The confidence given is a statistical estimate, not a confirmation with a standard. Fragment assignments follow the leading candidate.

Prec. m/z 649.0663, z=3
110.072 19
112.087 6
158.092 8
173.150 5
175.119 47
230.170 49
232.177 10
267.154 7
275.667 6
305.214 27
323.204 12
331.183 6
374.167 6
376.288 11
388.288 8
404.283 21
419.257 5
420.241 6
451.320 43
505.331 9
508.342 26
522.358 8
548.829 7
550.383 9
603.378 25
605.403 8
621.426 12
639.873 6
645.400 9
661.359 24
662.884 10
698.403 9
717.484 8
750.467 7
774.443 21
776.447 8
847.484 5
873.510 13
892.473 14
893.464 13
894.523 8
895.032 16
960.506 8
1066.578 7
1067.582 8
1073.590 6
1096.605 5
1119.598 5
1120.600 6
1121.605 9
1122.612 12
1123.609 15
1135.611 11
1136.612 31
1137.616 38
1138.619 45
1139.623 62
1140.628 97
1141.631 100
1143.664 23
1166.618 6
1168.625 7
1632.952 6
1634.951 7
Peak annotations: y1 at 451.32, y2 at 550.38, y3 at 621.43, y4 at 750.47, b4++ at 548.83, b6++ at 662.88, b7++ at 698.40, whole tag at 305.21
Shortlist:
#1 [+304.2071]-K[+304.2071]EETVEAVK[+304.2071] [good, 90%]
Mods: a TMTpro tag on the N-terminus, a TMTpro tag on K1 and a TMTpro tag on K9 | Precursor error: +2.9 ppm | Intensity explained: 11% | Bonds covered: 5 of 8

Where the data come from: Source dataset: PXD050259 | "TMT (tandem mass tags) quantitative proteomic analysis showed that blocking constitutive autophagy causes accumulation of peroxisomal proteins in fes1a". The sample derives from Arabidopsis thaliana. Sample details: material: seedlings; medium: MS solid medium. Proteolytic enzyme: trypsin. Fragmentation: HCD; instrument: Q Exactive HF.